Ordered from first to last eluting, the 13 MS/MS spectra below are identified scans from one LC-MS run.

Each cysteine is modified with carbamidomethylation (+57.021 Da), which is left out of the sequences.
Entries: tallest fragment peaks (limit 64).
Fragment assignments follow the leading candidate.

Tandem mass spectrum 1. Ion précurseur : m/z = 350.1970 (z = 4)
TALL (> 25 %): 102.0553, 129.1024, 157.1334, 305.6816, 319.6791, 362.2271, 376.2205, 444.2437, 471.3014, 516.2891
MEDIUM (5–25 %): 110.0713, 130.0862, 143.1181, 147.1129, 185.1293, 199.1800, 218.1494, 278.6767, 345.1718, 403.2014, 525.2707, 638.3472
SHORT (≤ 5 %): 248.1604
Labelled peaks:
m/z 147.11: y1 +K
m/z 248.16: y2 +T
m/z 525.27: b4
m/z 638.35: b5 +L
m/z 319.68: b5++
m/z 376.22: b6++ +L
m/z 129.10: y1-H2O
m/z 130.09: y1-NH3
m/z 345.17: y3-NH3
m/z 102.06: imm(E)
m/z 110.07: imm(H)
Top hit: IHHHLLVGENTK
Est. probability: 0.90
Bonds covered: 5 of 11; From protein: Bifunctional chorismate mutase/prephenate dehydratase (pheA, Q88M06); Neutral mass: 1396.759 Da

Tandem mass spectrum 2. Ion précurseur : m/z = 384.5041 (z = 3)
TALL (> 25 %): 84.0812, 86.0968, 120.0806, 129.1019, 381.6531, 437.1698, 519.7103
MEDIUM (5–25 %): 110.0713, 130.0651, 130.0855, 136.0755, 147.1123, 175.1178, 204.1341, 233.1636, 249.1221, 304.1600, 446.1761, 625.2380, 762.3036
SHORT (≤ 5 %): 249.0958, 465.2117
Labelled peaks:
m/z 147.11: y1 +K
m/z 204.13: y2 +G
m/z 465.21: y4 +CT
m/z 625.24: y5 +C
m/z 762.30: y6 +H
m/z 381.65: y6++
m/z 446.18: y7++ +E
m/z 519.71: y8++ +F
m/z 129.10: y1-H2O
m/z 130.09: y1-NH3
m/z 437.17: y7-H2O++
m/z 233.16: a2
m/z 84.08: imm(K-NH3)
m/z 86.10: imm(L/I)
m/z 110.07: imm(H)
m/z 120.08: imm(F)
Top hit: LFEHCCTGK
Est. probability: 0.99
Bonds covered: 7 of 8; From protein: Type VI secretion system effector, Hcp1 family (PP_3089, Q88IB0); Neutral mass: 1150.490 Da

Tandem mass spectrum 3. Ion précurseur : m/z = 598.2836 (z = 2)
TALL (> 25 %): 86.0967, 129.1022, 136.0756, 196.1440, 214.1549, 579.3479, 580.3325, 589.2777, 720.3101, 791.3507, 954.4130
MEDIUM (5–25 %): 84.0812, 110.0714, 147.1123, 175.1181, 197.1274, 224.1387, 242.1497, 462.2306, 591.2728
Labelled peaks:
m/z 175.12: y1 +R
m/z 462.23: y4 +TEG
m/z 591.27: y5 +E
m/z 720.31: y6 +E
m/z 791.35: y7 +A
m/z 954.41: y8 +Y
m/z 242.15: b2 +QI
m/z 224.14: b2-H2O
m/z 214.15: a2
m/z 589.28: prec-H2O++
m/z 86.10: imm(L/I)
m/z 136.08: imm(Y)
Top hit: QIYAEETEGR
Est. probability: 0.99
Bonds covered: 6 of 9; From protein: KAP NTPase domain-containing protein (PP_1936, Q88LJ5); Neutral mass: 1194.553 Da

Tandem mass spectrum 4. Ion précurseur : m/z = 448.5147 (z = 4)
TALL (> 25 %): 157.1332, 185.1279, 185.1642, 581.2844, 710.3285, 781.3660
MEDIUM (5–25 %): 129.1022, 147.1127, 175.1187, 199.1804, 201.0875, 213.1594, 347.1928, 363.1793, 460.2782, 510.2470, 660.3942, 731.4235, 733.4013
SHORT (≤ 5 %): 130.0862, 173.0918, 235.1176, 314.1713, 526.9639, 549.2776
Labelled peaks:
m/z 147.11: y1 +K
m/z 347.19: y3 +AE
m/z 460.28: y4 +L
m/z 660.39: y6 +TV
m/z 731.42: y7 +A
m/z 733.40: y14++
m/z 526.96: y15+++ +L
m/z 213.16: b2 +VL
m/z 129.10: y1-H2O
m/z 130.09: y1-NH3
m/z 185.16: a2
Top hit: VLLGPHVSEKATVLAEK
Est. probability: 0.90
Bonds covered: 7 of 16; From protein: Large ribosomal subunit protein uL23 (rplW, Q88QN3); Neutral mass: 1790.030 Da

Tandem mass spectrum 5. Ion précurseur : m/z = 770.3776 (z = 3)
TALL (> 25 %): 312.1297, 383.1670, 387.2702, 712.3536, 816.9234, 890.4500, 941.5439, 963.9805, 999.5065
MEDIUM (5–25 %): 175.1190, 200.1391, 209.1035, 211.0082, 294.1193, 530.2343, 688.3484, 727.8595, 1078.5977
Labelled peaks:
m/z 175.12: y1 +R
m/z 387.27: y3 +VL
m/z 941.54: y8
m/z 1078.60: y9 +H
m/z 688.35: y11++ +HC
m/z 816.92: y14++ +ASV
m/z 890.45: y15++ +F
m/z 963.98: y16++ +F
m/z 999.51: y17++ +A
m/z 712.35: y18+++ +H
m/z 312.13: b3 +SSH
m/z 383.17: b4 +A
m/z 530.23: b5 +F
m/z 294.12: b3-H2O
m/z 209.10: int. HA
Top hit: SSHAFFASVHCHPQTLDVLR
Est. probability: 0.90
Bonds covered: 10 of 19; From protein: Glycine dehydrogenase (decarboxylating) 1 (gcvP1, Q88P65); Neutral mass: 2308.111 Da

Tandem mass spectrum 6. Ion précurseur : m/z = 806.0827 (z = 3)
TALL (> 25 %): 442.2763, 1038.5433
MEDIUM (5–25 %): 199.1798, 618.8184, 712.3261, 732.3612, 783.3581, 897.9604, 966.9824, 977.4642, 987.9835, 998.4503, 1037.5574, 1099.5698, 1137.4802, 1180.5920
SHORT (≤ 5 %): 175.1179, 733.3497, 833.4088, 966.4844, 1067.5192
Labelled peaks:
m/z 175.12: y1 +R
m/z 442.28: y4 +PLG
m/z 1099.57: y11
m/z 618.82: y12++ +H
m/z 897.96: y17++
m/z 966.48: y18++ +H
m/z 1067.52: b9
m/z 1180.59: b10 +I
m/z 987.98: b18++
m/z 199.18: a2
m/z 966.98: y18++ M+1
Top hit: LIEEHGPYQIHGDSAVLDPLGR
Est. probability: 0.90
Bonds covered: 7 of 21; From protein: AMP nucleosidase (PP_3662, Q88GQ6); Neutral mass: 2415.226 Da

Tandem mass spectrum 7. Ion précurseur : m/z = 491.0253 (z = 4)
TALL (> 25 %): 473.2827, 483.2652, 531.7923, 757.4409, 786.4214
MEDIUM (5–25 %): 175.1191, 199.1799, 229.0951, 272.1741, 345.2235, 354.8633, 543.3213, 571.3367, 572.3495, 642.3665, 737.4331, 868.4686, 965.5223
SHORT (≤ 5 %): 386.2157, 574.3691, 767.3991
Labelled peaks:
m/z 175.12: y1 +R
m/z 574.37: y5
m/z 737.43: y6 +Y
m/z 868.47: y7 +M
m/z 965.52: y8 +P
m/z 483.27: y8++
m/z 531.79: y9++ +P
m/z 354.86: y9+++
m/z 571.34: b5
m/z 786.42: b7 +SQ
Top hit: FRGPISQIPPMYSALKR
Est. probability: 0.99
Bonds covered: 8 of 16; From protein: tRNA pseudouridine synthase B (truB, A5W985); Neutral mass: 1960.072 Da

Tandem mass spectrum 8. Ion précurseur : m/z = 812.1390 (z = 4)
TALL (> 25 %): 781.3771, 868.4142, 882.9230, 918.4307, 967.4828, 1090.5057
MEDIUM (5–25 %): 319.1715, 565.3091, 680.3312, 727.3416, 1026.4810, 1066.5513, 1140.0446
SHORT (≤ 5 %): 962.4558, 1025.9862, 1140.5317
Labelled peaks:
m/z 319.17: y3 +GSR
m/z 565.31: y5 +FV
m/z 680.33: y6 +D
m/z 781.38: y7 +T
m/z 868.41: y8 +S
m/z 967.48: y9 +V
m/z 1066.55: y10 +V
m/z 882.92: b15++
m/z 918.43: b16++ +A
m/z 1025.99: b18++ +SQ
m/z 1090.51: b19++ +E
m/z 727.34: b19+++
m/z 1140.04: b20++ +V
Top hit: [-17.0265]-QTAMHSELHKQIDYVASQEVVSTDFVGSR
Est. probability: 0.90
Bonds covered: 10 of 28; From protein: Glyceraldehyde-3-phosphate dehydrogenase (gapB, Q88KZ0); Neutral mass: 3244.527 Da

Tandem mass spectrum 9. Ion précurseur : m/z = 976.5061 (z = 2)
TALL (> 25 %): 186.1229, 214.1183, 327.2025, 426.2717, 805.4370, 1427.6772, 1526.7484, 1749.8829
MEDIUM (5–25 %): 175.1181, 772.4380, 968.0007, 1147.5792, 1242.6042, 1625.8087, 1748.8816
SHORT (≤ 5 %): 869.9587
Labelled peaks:
m/z 175.12: y1 +R
m/z 805.44: y6
m/z 1242.60: y10
m/z 1427.68: y12 +GQ
m/z 1526.75: y13 +V
m/z 1625.81: y14 +V
m/z 869.96: y15++ +L
m/z 214.12: b2 +NV
m/z 327.20: b3 +L
m/z 426.27: b4 +V
m/z 1147.58: b11
m/z 186.12: a2
m/z 968.00: prec-NH3++
Top hit: NVLVVGQGNEHPWLFSR
Est. probability: 0.90
Bonds covered: 7 of 16; From protein: tRNA-specific 2-thiouridylase MnmA (mnmA, Q88FR9); Neutral mass: 1950.998 Da

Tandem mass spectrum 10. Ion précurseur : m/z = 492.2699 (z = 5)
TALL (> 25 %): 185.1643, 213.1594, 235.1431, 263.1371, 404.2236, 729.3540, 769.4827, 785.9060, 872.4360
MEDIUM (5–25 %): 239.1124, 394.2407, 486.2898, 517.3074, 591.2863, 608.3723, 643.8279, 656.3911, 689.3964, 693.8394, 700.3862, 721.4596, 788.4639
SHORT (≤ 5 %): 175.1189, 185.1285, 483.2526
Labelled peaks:
m/z 175.12: y1 +R
m/z 404.22: y4 +GTA
m/z 517.31: y5 +L
m/z 689.40: y7 +AT
m/z 788.46: y8 +V
m/z 239.11: b2 +TH
m/z 693.84: b13++
m/z 729.35: b14++ +A
m/z 785.91: b15++ +L
m/z 185.13: int. AL
m/z 185.16: int. LV-CO
m/z 213.16: int. LV
Top hit: THGSALFTRGETQALVVATLGTAR
Est. probability: 0.90
Bonds covered: 9 of 23; From protein: Polyribonucleotide nucleotidyltransferase (pnp, Q88DW0); Neutral mass: 2456.313 Da

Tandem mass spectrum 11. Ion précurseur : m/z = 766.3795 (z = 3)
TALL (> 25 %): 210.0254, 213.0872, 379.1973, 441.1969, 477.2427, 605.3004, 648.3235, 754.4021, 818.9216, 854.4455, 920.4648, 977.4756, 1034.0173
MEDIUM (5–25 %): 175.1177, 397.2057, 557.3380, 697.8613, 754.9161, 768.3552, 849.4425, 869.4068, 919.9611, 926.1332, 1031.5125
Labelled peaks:
m/z 175.12: y1 +R
m/z 648.32: y11++
m/z 697.86: y12++ +V
m/z 754.40: y13++ +L
m/z 818.92: y14++ +E
m/z 854.45: y15++ +A
m/z 919.96: y16++ +M
m/z 977.48: y17++ +D
m/z 1034.02: y18++ +L
m/z 213.09: b2-H2O
m/z 441.20: b4-H2O
m/z 920.46: y16++ M+1
Top hit: ETLDMAELVYSGRFDLNPAR
Est. probability: 0.90
Bonds covered: 9 of 19; From protein: Alpha-2-macroglobulin (yfhM, Q88QC4); Neutral mass: 2296.117 Da

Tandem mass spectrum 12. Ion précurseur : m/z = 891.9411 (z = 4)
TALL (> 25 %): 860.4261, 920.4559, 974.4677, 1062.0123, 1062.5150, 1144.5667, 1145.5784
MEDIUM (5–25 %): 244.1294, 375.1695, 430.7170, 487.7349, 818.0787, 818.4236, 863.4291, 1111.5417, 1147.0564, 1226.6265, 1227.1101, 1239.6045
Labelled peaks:
m/z 860.43: y8
m/z 430.72: y8++
m/z 974.47: y9 +N
m/z 487.73: y9++
m/z 1144.57: y11 +GI
m/z 1145.58: y22++
m/z 244.13: b2 +DK
m/z 375.17: b3 +M
m/z 863.43: b15++
m/z 920.46: b16++ +N
m/z 1062.01: b19++ +PEG
m/z 1111.54: b20++ +V
m/z 1147.06: b21++ +A
m/z 1239.60: b23++ +QG
m/z 1062.52: b19++ M+1
Top hit: DKMVEEMGLELITHVNPEGVAQGINPFTHGSSK
Est. probability: 0.90
Bonds covered: 12 of 32; From protein: Sulfate adenylyltransferase subunit 2 (cysD, Q88NA9); Neutral mass: 3563.735 Da

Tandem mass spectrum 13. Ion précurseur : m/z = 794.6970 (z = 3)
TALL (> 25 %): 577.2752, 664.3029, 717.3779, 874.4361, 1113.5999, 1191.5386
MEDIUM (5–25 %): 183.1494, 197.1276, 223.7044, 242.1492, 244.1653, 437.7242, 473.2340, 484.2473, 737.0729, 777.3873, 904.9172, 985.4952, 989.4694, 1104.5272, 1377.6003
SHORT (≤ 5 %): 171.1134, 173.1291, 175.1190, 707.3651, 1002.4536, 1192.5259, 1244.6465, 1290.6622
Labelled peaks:
m/z 175.12: y1 +R
m/z 577.28: y4 +SEW
m/z 664.30: y5 +S
m/z 777.39: y6 +L
m/z 874.44: y7 +P
m/z 437.72: y7++
m/z 989.47: y8 +D
m/z 1377.60: y11 +WSD
m/z 1191.54: b10
m/z 242.15: int. IQ
Top hit: SSIQMMVEVWSDDPLSSEWR
Est. probability: 0.90
Bonds covered: 8 of 19; From protein: Long-chain acyl-CoA thioester hydrolase (PP_5331, Q88C52); Neutral mass: 2381.069 Da

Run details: Sample source (organism): Pseudomonas putida KT2440. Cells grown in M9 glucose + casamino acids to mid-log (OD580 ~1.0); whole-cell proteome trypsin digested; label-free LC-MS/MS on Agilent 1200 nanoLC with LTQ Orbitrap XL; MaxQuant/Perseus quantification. Sample details: strain: PaW85 (KT2440 isogenic); material: whole cells; genotype: wild type; medium: M9 glucose + casamino acids; time: mid-log phase. Cleaved with trypsin. What were the spectra measured on? LTQ Orbitrap XL.